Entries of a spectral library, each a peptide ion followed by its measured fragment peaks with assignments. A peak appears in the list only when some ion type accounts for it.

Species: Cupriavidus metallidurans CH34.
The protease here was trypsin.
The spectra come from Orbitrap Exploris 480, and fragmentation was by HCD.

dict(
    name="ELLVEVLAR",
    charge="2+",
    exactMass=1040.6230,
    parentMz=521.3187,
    mass_to_charge=[158.09, 175.12, 215.14, 229.12, 243.13, 359.24, 458.31, 587.35, 686.42, 799.50],
    i=[19, 63, 88, 15, 68, 13, 48, 100, 89, 53],
    label=["y1-NH3+", "y1+", "a2+", "int(VE)", "b2+", "y3+", "y4+", "y5+", "y6+", "y7+"]
)
Conf.: high